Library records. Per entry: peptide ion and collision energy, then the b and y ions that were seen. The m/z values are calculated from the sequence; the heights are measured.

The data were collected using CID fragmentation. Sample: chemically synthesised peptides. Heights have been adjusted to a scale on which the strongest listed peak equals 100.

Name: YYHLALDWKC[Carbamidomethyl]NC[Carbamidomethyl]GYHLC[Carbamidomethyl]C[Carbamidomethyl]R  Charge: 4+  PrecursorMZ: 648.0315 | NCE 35
248.0938 1 y_3(2+)
249.1126 1 y_5(3+)
289.1421 1 b_4(2+)
303.4670 1 y_6(3+)
304.6358 2 y_4(2+)
322.4742 1 y_7(3+)
327.1339 3 b_2
335.1496 1 y_2
373.1653 6 y_5(2+)
375.8177 1 y_8(3+)
381.2027 1 b_6(2+)
397.5380 1 b_9(3+)
438.7162 1 b_7(2+)
450.8815 1 b_10(3+)
454.6969 1 y_6(2+)
464.1928 21 b_3
467.1756 6 y_10(3+)
483.2076 2 y_7(2+)
495.1802 11 y_3
509.8739 8 y_11(3+)
542.2394 1 b_12(3+)
561.2465 3 b_13(3+)
563.2230 6 y_8(2+)
577.2769 11 b_4
595.8033 2 b_9(2+)
608.2643 22 y_4
610.2427 11 y_13(3+)
615.6010 6 b_14(3+)
620.2444 17 y_9(2+)
661.2873 3 b_15(3+)
671.6164 38 y_15(3+)
675.8186 1 b_10(2+)
700.2598 64 y_10(2+)
709.3111 47 y_16(3+)
732.8401 1 b_11(2+)
745.3232 7 y_5
752.3255 1 b_17(3+)
754.9974 100 y_17(3+)
761.3981 6 b_6
764.3073 14 y_11(2+)
809.3518 4 y_18(3+)
812.8554 1 b_12(2+)
841.3661 4 b_13(2+)
857.3469 7 y_12(2+)
876.4250 63 b_7
908.3865 9 y_6
914.8604 6 y_13(2+)
922.8978 1 b_14(2+)
965.4080 2 y_7
971.4024 3 y_14(2+)
991.4272 2 b_15(2+)
1006.9210 12 y_15(2+)
1062.5044 6 b_8
1063.4630 5 y_16(2+)
1131.9924 1 y_17(2+)
1190.5994 1 b_9
1213.5242 1 y_18(2+)
1239.4816 1 y_9
1350.6300 1 b_10
1399.5122 1 y_10

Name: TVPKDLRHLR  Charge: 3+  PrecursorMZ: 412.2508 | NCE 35
175.1190 1 y_1
201.1234 5 b_2
213.1346 1 y_3(2+)
271.1526 1 b_5(2+)
288.2030 1 y_2
298.1761 1 b_3
327.6947 1 b_6(2+)
347.7272 100 y_5(2+)
405.7452 2 b_7(2+)
425.2619 1 y_3
426.2711 1 b_4
469.2881 1 y_7(2+)
474.2747 1 b_8(2+)
517.8145 69 y_8(2+)
530.8167 1 b_9(2+)
541.2980 24 b_5
567.3488 1 y_9(2+)
654.3821 1 b_6
694.4471 1 y_5
809.4741 1 y_6
810.4832 1 b_7

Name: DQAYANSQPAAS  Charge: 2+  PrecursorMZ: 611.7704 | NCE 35
177.0870 1 y_2
244.0928 11 b_2
248.1241 1 y_3
315.1299 15 b_3
345.1768 91 y_4
473.2354 14 y_5
478.1932 28 b_4
549.2303 49 b_5
663.2733 24 b_6
674.3104 44 y_7
745.3475 32 y_8
750.3053 15 b_7
878.3639 100 b_8
908.4108 11 y_9
975.4166 1 b_9
979.4479 5 y_10
1046.4537 16 b_10
1107.5065 1 y_11
1117.4908 4 b_11

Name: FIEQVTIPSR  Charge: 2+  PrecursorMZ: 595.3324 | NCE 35
175.1190 2 y_1
261.1598 24 b_2
262.1510 2 y_2
287.1714 1 y_5(2+)
336.7056 1 y_6(2+)
359.2037 100 y_3
390.2024 6 b_3
400.7349 1 y_7(2+)
465.2562 7 y_8(2+)
472.2878 26 y_4
518.2609 10 b_4
573.3355 75 y_5
617.3293 32 b_5
672.4039 15 y_6
718.3770 17 b_6
800.4625 16 y_7
831.4611 40 b_7
928.5139 3 b_8
929.5051 28 y_8
1015.5459 3 b_9
1042.5891 5 y_9

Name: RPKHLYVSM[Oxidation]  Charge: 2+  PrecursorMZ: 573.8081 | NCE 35
166.0532 10 y_1
253.0853 62 y_2
254.1611 41 b_2
260.1612 1 b_4(2+)
352.1537 21 y_3
382.2561 24 b_3
383.1836 4 y_6(2+)
398.2348 7 b_6(2+)
447.2311 2 y_7(2+)
447.7690 67 b_7(2+)
491.2851 67 b_8(2+)
515.2170 24 y_4
519.3150 22 b_4
628.3011 7 y_5
632.3991 43 b_5
765.3600 28 y_6
795.4624 47 b_6
893.4550 29 y_7
894.5308 100 b_7
981.5629 15 b_8
990.5077 4 y_8

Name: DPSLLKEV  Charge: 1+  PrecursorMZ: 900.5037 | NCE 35
300.1190 1 b_3
375.2238 4 y_3
413.2031 2 b_4
488.3079 2 y_4
526.2871 18 b_5
601.3920 2 y_5
654.3821 5 b_6
688.4240 3 y_6
783.4247 18 b_7
785.4767 100 y_7

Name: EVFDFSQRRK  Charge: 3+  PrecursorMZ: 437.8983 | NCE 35
147.1128 1 y_1
152.1106 1 y_2(2+)
229.1183 2 b_2
230.1611 1 y_3(2+)
294.1904 2 y_4(2+)
303.2139 1 y_2
337.7065 27 y_5(2+)
376.1867 13 b_3
411.2407 100 y_6(2+)
468.7541 97 y_7(2+)
491.2137 1 b_4
505.2405 1 b_8(2+)
542.2883 84 y_8(2+)
583.2911 6 b_9(2+)
587.3736 1 y_4
674.4056 1 y_5
725.3141 1 b_6

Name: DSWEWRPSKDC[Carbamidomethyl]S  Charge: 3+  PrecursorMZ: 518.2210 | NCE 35
203.0663 5 b_2
255.1048 1 y_4(2+)
266.0805 1 y_2
347.1472 4 y_6(2+)
381.1075 1 y_3
389.1456 5 b_3
425.1978 11 y_7(2+)
430.6879 9 b_6(2+)
509.2024 100 y_4
522.7303 1 b_8(2+)
582.7587 28 y_9(2+)
596.2344 2 y_5
644.2913 1 b_10(2+)
675.7984 33 y_10(2+)
693.2872 17 y_6
704.2675 2 b_5
719.3145 2 y_11(2+)
724.3066 10 b_11(2+)
849.3883 1 y_7
860.3686 1 b_6
957.4213 1 b_7
1035.4677 1 y_8

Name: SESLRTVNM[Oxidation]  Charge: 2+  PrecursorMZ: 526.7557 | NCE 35
166.0532 26 y_1
217.0819 30 b_2
280.0962 54 y_2
287.1532 1 b_5(2+)
304.1139 8 b_3
375.2024 1 y_6(2+)
379.1646 8 y_3
387.2112 1 b_7(2+)
417.1980 7 b_4
418.7184 22 y_7(2+)
444.2327 7 b_8(2+)
480.2122 22 y_4
483.2397 6 y_8(2+)
573.2991 24 b_5
636.3134 35 y_5
674.3468 11 b_6
749.3975 14 y_6
773.4152 100 b_7
836.4294 71 y_7
887.4581 58 b_8

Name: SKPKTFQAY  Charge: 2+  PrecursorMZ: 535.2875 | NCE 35
182.0812 6 y_1
216.1343 23 b_2
221.1446 1 b_4(2+)
253.1183 6 y_2
313.1870 1 b_3
345.2027 1 b_6(2+)
379.1976 1 y_6(2+)
381.1768 1 y_3
409.2320 2 b_7(2+)
427.7240 6 y_7(2+)
441.2820 2 b_4
444.7505 11 b_8(2+)
491.7715 2 y_8(2+)
528.2453 1 y_4
542.3297 1 b_5
629.2930 2 y_5
689.3981 2 b_6
757.3879 1 y_6
817.4567 10 b_7
854.4407 100 y_7
888.4938 6 b_8
982.5356 1 y_8

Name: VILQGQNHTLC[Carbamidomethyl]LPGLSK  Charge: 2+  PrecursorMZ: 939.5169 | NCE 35
326.2438 2 b_3
347.2289 2 y_3
404.2504 5 y_4
444.2546 1 y_8(2+)
454.3024 1 b_4
496.2696 1 b_9(2+)
501.3031 86 y_5
511.3239 2 b_5
563.3079 1 y_10(2+)
614.3872 20 y_6
620.3293 3 y_11(2+)
632.8270 3 b_11(2+)
639.3824 3 b_6
684.3586 1 y_12(2+)
689.3690 5 b_12(2+)
712.8694 21 y_13(2+)
737.8954 3 b_13(2+)
753.4254 5 b_7
766.4061 9 b_14(2+)
774.4178 27 y_7
776.8987 9 y_14(2+)
822.9481 7 b_15(2+)
833.4407 75 y_15(2+)
866.4642 8 b_16(2+)
887.5019 16 y_8
890.4843 23 b_8
988.5496 21 y_9
991.5320 14 b_9
1104.6160 26 b_10
1125.6085 17 y_10
1239.6514 17 y_11
1264.6467 23 b_11
1367.7100 5 y_12
1377.7307 100 b_12
1424.7314 23 y_13
1474.7834 4 b_13
1531.8049 3 b_14
1552.7900 3 y_14
1644.8890 12 b_15
1665.8741 3 y_15
1731.9210 3 b_16

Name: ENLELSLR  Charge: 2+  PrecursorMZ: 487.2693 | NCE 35
175.1190 10 y_1
244.0928 6 b_2
288.2030 19 y_2
357.1768 6 b_3
365.7265 9 y_6(2+)
375.2350 100 y_3
599.3035 5 b_5
617.3617 33 y_5
686.3356 1 b_6
730.4457 12 y_6
799.4196 1 b_7
844.4887 1 y_7

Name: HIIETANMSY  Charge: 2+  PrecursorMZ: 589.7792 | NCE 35
182.0812 15 y_1
251.1503 5 b_2
269.1132 44 y_2
333.1845 2 b_6(2+)
364.2343 5 b_3
390.2060 4 b_7(2+)
400.1537 9 y_3
455.7262 39 b_8(2+)
493.2769 10 b_4
499.2422 100 b_9(2+)
514.1966 10 y_4
594.3246 1 b_5
665.3617 15 b_6
686.2814 8 y_6
779.4046 30 b_7
815.3240 5 y_7
910.4451 74 b_8
928.4081 1 y_8
997.4772 41 b_9
1041.4921 1 y_9